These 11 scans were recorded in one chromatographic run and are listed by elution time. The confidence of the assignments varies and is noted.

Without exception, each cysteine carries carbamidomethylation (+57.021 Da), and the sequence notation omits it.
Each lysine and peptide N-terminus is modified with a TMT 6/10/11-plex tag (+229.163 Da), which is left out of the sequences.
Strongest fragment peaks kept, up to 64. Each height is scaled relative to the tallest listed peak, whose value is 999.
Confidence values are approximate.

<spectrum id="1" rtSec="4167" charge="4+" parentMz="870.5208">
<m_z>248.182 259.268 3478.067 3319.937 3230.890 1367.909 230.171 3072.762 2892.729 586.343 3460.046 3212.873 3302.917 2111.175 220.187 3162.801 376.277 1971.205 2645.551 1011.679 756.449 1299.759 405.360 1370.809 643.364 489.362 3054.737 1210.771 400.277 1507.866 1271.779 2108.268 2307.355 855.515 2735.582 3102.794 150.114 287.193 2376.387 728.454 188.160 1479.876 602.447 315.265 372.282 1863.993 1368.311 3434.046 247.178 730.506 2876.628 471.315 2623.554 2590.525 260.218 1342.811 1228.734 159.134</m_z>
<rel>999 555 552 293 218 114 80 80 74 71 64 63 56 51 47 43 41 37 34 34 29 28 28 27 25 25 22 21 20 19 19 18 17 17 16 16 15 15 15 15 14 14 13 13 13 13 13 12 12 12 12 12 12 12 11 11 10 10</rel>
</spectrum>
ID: GLADGLVSGAAHSTADTVRPALQIIKTK isolated at M+1
Match confidence: 0.90
Next best: none
Ions assigned: 376.277 (y1+); 2623.554 (y21+); 2892.729 (y24+); 287.193 (b1+); 400.277 (b2+); 471.315 (b3+); 586.343 (b4+); 643.364 (b5+); 756.449 (b6+); 855.515 (b7+); 3102.794 (b27+); 372.282 (a2+); 728.454 (a6+); 3478.067 (parent+); 230.171 (tag ion)

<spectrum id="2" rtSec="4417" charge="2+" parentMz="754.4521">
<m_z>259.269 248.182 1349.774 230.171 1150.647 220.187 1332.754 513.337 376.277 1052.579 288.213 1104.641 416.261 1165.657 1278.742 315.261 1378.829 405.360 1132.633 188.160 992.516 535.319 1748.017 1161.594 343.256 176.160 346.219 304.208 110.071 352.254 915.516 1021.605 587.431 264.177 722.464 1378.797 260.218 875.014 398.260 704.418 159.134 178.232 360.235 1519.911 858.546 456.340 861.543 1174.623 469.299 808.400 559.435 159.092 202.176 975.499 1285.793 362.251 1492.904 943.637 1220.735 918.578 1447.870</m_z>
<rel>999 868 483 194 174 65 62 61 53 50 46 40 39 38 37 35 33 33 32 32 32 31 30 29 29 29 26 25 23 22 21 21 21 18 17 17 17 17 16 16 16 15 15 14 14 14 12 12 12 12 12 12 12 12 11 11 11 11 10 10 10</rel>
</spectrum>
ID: LLHAIFGEK plus a sodium ion in place of a proton (+21.982 Da), site not determined
Match confidence: 0.40
Next best: none
Ions assigned: 376.277 (y1+); 915.516 (y6+); 1052.579 (y7+); 1165.657 (y8+); 343.256 (b1+); 456.340 (b2+); 1132.633 (b8+); 315.261 (a1+); 1104.641 (a8+); 110.071 (immonium H); 230.171 (tag ion)

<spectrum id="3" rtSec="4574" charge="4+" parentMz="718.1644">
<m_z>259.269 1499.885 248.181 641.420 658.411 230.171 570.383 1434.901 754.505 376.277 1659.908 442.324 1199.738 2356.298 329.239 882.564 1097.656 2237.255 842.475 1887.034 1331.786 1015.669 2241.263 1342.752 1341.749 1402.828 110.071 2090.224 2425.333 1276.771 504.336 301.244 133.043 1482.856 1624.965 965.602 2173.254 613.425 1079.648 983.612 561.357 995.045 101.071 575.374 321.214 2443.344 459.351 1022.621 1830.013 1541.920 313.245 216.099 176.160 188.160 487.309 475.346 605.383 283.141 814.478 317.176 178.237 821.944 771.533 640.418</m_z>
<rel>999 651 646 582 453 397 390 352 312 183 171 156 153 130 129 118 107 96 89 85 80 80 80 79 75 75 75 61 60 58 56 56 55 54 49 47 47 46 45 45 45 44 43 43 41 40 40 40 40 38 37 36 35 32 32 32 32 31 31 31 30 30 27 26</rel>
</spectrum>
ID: VLQALQTGGLCPANW[+15.9949]KPGQK
Match confidence: 0.75
Next best: none
Ions assigned: 376.277 (y1+); 504.336 (y2+); 561.357 (y3+); 658.411 (y4+); 1015.669 (y5+); 1331.786 (y7+); 1402.828 (y8+); 1499.885 (y9+); 1659.908 (y10+); 1830.013 (y12+); 1887.034 (y13+); 329.239 (b1+); 442.324 (b2+); 570.383 (b3+); 641.420 (b4+); 754.505 (b5+); 882.564 (b6+); 983.612 (b7+); 1097.656 (b9+); 487.309 (y2-NH3+); 1482.856 (y9-NH3+); 821.944 (y10-NH3++); 965.602 (b7-H2O+); 1022.621 (b8-H2O+); 1079.648 (b9-H2O+); 301.244 (a1+); 613.425 (a4+); 216.099 (internal TGG); 283.141 (internal PAN); 842.475 (internal PANW[+15.9949]K); 101.071 (immonium Q); 133.043 (immonium C(cam)); 230.171 (tag ion)

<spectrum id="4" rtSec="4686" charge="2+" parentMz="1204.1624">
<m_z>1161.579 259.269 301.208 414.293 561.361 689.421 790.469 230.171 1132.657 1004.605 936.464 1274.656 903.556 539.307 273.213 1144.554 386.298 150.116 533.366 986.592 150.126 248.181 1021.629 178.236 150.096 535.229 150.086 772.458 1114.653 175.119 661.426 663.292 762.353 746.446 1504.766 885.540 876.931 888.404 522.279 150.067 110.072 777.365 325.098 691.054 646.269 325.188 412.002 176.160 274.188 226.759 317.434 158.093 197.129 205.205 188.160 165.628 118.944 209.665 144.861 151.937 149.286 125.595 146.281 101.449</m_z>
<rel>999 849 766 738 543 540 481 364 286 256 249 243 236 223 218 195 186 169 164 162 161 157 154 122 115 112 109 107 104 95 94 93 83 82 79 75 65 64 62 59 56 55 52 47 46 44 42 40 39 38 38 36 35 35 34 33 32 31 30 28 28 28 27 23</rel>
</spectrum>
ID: ALFQTLTQLPGAPGNEHQVR isolated at M+1
Match confidence: 0.99
Next best: none
Ions assigned: 175.119 (y1+); 274.188 (y2+); 539.307 (y4+); 936.464 (y8+); 1161.579 (y11+); 1274.656 (y12+); 301.208 (b1+); 414.293 (b2+); 561.361 (b3+); 689.421 (b4+); 790.469 (b5+); 903.556 (b6+); 1004.605 (b7+); 1132.657 (b8+); 158.093 (y1-NH3+); 522.279 (y4-NH3+); 1144.554 (y11-NH3+); 772.458 (b5-H2O+); 885.540 (b6-H2O+); 986.592 (b7-H2O+); 1114.653 (b8-H2O+); 273.213 (a1+); 386.298 (a2+); 533.366 (a3+); 661.426 (a4+); 535.229 (internal PGNEH); 110.072 (immonium H); 230.171 (tag ion)

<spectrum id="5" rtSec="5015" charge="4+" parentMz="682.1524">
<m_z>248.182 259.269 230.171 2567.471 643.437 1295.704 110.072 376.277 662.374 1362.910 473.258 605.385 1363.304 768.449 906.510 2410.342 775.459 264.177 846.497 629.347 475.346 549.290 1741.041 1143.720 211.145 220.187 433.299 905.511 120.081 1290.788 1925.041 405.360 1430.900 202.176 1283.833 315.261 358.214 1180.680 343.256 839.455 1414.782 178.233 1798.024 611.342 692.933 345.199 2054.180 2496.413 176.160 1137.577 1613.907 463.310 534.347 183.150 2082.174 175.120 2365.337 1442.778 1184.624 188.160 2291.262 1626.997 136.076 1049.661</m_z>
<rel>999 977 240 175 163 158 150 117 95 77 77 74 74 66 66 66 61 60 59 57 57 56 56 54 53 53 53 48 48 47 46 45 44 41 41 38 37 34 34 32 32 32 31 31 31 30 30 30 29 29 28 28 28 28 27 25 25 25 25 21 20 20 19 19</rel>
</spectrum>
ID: LW[+15.9949]YKDDFPWKPIGK
Match confidence: 0.35
Next best: none
Ions assigned: 376.277 (y1+); 433.299 (y2+); 643.437 (y4+); 1283.833 (y7+); 1430.900 (y8+); 343.256 (b1+); 1180.680 (b5+); 1295.704 (b6+); 1442.778 (b7+); 2365.337 (y13-H2O+); 315.261 (a1+); 1414.782 (a7+); 1363.304 (parent++); 120.081 (immonium F); 136.076 (immonium Y); 230.171 (tag ion)

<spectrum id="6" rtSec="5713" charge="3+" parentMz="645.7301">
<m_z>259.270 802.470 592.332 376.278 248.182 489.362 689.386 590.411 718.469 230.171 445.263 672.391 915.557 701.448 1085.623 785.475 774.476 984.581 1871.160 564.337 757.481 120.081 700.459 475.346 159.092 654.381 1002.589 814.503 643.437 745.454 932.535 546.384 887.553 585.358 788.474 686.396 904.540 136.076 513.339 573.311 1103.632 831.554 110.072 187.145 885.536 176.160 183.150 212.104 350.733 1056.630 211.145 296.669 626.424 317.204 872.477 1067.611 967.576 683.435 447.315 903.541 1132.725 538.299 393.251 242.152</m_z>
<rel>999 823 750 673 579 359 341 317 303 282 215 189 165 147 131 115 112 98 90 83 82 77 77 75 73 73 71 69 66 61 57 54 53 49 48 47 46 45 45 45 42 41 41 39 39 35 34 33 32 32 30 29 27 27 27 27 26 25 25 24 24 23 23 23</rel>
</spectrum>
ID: SQFPLLSTIQTIK isolated at M+1
Match confidence: 0.99
Next best: none
Ions assigned: 376.278 (y1+); 489.362 (y2+); 590.411 (y3+); 718.469 (y4+); 831.554 (y5+); 1132.725 (y8+); 317.204 (b1+); 445.263 (b2+); 592.332 (b3+); 689.386 (b4+); 802.470 (b5+); 915.557 (b6+); 1002.589 (b7+); 1103.632 (b8+); 700.459 (y4-H2O+); 701.448 (y4-NH3+); 350.733 (y4-H2O++); 984.581 (b7-H2O+); 1085.623 (b8-H2O+); 564.337 (a3+); 774.476 (a5+); 183.150 (internal PL-CO); 211.145 (internal PL); 242.152 (internal IQ); 120.081 (immonium F); 230.171 (tag ion)

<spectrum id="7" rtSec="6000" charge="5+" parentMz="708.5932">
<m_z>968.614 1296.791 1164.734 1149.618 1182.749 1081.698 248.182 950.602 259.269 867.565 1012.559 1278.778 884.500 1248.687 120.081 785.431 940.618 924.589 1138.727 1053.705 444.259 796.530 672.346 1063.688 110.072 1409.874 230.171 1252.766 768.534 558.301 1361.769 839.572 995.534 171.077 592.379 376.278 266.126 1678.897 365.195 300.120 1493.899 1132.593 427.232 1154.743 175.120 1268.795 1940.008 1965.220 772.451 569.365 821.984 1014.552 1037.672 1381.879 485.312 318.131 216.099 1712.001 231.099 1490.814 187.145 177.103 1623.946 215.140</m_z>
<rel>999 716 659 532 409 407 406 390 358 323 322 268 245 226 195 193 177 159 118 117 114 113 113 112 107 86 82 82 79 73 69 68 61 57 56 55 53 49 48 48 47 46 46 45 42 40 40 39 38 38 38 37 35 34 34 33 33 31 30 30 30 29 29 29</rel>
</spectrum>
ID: RVTPLATITNLTSGGFSTEIVHQVLNNPTAR isolated at M+2
Match confidence: 0.99
Next best: none
Ions assigned: 175.120 (y1+); 444.259 (y4+); 558.301 (y5+); 672.346 (y6+); 785.431 (y7+); 884.500 (y8+); 1012.559 (y9+); 1149.618 (y10+); 1248.687 (y11+); 1361.769 (y12+); 1490.814 (y13+); 1678.897 (y15+); 1940.008 (y18+); 796.530 (b5+); 867.565 (b6+); 968.614 (b7+); 1081.698 (b8+); 1182.749 (b9+); 1296.791 (b10+); 1409.874 (b11+); 1712.001 (b15+); 427.232 (y4-NH3+); 995.534 (y9-NH3+); 1132.593 (y10-NH3+); 569.365 (b3-NH3+); 950.602 (b7-H2O+); 1063.688 (b8-H2O+); 1164.734 (b9-H2O+); 1278.778 (b10-H2O+); 1493.899 (b12-NH3+); 768.534 (a5+); 839.572 (a6+); 940.618 (a7+); 1053.705 (a8+); 1268.795 (a10+); 1381.879 (a11+); 187.145 (internal TI-CO); 215.140 (internal TI); 216.099 (internal TN); 231.099 (internal TE); 266.126 (internal HQ); 300.120 (internal STE-H2O); 318.131 (internal STE); 365.195 (internal VHQ); 110.072 (immonium H); 120.081 (immonium F); 230.171 (tag ion)

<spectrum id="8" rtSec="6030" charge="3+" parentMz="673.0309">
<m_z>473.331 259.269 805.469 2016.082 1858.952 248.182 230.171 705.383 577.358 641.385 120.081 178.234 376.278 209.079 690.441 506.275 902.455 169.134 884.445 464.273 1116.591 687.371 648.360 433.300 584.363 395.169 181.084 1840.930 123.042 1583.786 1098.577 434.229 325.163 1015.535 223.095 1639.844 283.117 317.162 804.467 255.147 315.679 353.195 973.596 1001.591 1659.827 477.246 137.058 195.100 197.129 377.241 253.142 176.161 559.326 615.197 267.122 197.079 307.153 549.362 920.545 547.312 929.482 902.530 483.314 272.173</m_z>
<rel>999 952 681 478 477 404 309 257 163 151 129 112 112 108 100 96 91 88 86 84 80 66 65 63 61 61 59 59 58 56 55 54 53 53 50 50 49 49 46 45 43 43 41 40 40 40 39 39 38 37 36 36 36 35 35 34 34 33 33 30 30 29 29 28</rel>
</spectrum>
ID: GM[+15.9949]LTGPVTILN[-17.0265]WSFPR
Match confidence: 0.40
Next best: none
Ions assigned: 272.173 (y2+); 506.275 (y4+); 902.455 (y7+); 1015.535 (y8+); 1116.591 (y9+); 434.229 (b2+); 547.312 (b3+); 648.360 (b4+); 705.383 (b5+); 255.147 (y2-NH3+); 884.445 (y7-H2O+); 1098.577 (y9-H2O+); 483.314 (b3-CH4SO+); 584.363 (b4-CH4SO+); 641.385 (b5-CH4SO+); 687.371 (b5-H2O+); 120.081 (immonium F); 230.171 (tag ion)

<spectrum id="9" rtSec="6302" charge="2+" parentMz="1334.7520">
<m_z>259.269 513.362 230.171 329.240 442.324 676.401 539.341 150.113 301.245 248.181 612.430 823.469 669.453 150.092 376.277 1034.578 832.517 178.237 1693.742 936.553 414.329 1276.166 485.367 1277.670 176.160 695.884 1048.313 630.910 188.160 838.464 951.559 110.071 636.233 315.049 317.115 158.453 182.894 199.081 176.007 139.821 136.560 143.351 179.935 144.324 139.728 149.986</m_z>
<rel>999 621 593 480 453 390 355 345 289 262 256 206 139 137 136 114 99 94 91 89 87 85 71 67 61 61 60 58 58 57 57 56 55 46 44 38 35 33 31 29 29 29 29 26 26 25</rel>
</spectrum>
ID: VIAVGYSN[+0.9840]GANIAASLLFHYK isolated at M+1
Match confidence: 0.90
Next best: none
Ions assigned: 376.277 (y1+); 539.341 (y2+); 676.401 (y3+); 823.469 (y4+); 936.553 (y5+); 329.240 (b1+); 442.324 (b2+); 513.362 (b3+); 612.430 (b4+); 669.453 (b5+); 832.517 (b6+); 1034.578 (b8+); 301.245 (a1+); 414.329 (a2+); 485.367 (a3+); 110.071 (immonium H); 230.171 (tag ion)

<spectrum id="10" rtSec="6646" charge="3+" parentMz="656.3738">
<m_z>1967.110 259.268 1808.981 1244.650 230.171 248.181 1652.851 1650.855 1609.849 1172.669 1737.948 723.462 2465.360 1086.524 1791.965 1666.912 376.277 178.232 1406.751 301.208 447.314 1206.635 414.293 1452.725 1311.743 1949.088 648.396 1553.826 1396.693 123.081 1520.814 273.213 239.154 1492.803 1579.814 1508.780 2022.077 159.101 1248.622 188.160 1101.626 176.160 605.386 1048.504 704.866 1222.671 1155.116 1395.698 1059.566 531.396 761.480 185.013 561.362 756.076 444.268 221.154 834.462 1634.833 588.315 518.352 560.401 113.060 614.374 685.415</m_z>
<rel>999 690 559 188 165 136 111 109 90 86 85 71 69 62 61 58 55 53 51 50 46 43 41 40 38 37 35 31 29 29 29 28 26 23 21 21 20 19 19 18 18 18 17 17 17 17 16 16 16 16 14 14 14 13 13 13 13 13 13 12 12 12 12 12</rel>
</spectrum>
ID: ALFSIFAQDYLAK with a sodium ion in place of a proton (+21.982 Da); the site is not settled
Match confidence: 0.90
Next best: none
Ions assigned: 376.277 (y1+); 447.314 (y2+); 560.401 (y3+); 723.462 (y4+); 1059.566 (y7+); 1206.635 (y8+); 1406.751 (y10+); 1553.826 (y11+); 1666.912 (y12+); 301.208 (b1+); 414.293 (b2+); 561.362 (b3+); 648.396 (b4+); 761.480 (b5+); 1244.650 (b9+); 1520.814 (b11+); 273.213 (a1+); 1492.803 (a11+); 1967.110 (parent+); 230.171 (tag ion)

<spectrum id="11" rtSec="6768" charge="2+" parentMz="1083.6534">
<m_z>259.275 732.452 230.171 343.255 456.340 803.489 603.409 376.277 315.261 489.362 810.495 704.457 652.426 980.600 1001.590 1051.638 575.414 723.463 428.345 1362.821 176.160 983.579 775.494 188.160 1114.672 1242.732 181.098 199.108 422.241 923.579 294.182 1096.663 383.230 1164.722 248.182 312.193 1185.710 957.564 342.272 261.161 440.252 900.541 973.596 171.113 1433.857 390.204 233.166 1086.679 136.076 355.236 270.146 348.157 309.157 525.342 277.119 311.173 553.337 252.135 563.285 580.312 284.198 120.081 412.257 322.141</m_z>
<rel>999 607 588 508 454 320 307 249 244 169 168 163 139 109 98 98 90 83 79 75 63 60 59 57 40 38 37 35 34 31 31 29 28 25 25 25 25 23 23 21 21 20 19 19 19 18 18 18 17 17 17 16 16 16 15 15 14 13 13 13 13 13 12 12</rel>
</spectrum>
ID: LLFEAPTIAGISAYLK isolated at M+1
Match confidence: 0.99
Next best: none
Ions assigned: 376.277 (y1+); 489.362 (y2+); 652.426 (y3+); 723.463 (y4+); 810.495 (y5+); 923.579 (y6+); 980.600 (y7+); 1051.638 (y8+); 1164.722 (y9+); 1362.821 (y11+); 1433.857 (y12+); 343.255 (b1+); 456.340 (b2+); 603.409 (b3+); 732.452 (b4+); 803.489 (b5+); 900.541 (b6+); 1001.590 (b7+); 1114.672 (b8+); 1185.710 (b9+); 1242.732 (b10+); 983.579 (b7-H2O+); 1096.663 (b8-H2O+); 315.261 (a1+); 428.345 (a2+); 575.414 (a3+); 704.457 (a4+); 775.494 (a5+); 973.596 (a7+); 1086.679 (a8+); 171.113 (internal GI); 181.098 (internal PT-H2O); 199.108 (internal PT); 233.166 (internal LF-CO); 252.135 (internal APT-H2O); 261.161 (internal LF); 270.146 (internal APT); 277.119 (internal FE); 294.182 (internal PTI-H2O); 312.193 (internal PTI); 322.141 (internal SAY); 348.157 (internal FEA); 355.236 (internal IAGI); 383.230 (internal APTI); 390.204 (internal LFE); 440.252 (internal PTIAG); 553.337 (internal PTIAGI); 120.081 (immonium F); 136.076 (immonium Y); 230.171 (tag ion)

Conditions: The sample analysed here came from Bacillus subtilis PY79. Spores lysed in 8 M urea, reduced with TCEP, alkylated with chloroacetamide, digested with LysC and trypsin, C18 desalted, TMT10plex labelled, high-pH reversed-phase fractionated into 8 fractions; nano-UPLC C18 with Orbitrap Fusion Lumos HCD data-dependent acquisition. The sample: strain: PY79; material: mature spores; extract: high pH reversed-phase peptide fraction; fraction: 8. Enzymatic digestion was performed using trypsin.